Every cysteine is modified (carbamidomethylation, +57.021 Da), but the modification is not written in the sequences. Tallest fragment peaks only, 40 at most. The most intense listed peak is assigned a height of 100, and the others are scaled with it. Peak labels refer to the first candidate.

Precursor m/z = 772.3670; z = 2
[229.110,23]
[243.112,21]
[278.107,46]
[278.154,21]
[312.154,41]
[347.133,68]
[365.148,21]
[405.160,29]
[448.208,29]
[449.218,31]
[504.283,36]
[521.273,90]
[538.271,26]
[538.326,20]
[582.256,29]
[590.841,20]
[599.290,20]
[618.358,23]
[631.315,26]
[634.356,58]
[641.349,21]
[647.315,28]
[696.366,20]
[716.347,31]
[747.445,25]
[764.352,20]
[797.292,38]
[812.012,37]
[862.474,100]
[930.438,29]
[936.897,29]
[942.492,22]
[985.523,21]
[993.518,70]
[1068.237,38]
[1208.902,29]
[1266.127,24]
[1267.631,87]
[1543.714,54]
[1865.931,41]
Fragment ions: 347.13 = b3-H2O; 365.15 = b3; 405.16 = internal SWM; 521.27 = y4; 634.36 = y5; 747.45 = y6; 797.29 = b6; 862.47 = y7; 993.52 = y8
Match: NYSWMDIITICK
Posterior probability: 0.99
Competing matches: n/a
Formula: C69H106N16O20S2; Precursor error: -1.1 ppm; Intensity explained: 35%; Bonds covered: 6 of 11; Protein: Acireductone dioxygenase (ADI1, Q9BV57); Location: 60-71; Protein's organism: Homo sapiens; Observed mass: 1542.719 Da; Stretches of unproven order: N1-S3, T9-K12

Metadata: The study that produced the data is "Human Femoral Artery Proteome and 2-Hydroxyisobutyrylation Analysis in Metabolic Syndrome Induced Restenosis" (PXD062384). The biological material was derived from Homo sapiens. Proteolytic enzyme: trypsin. MS used: timsTOF Pro. Peaks come from MaxQuant's processed lists, in which most multiply charged fragments are given as 1+.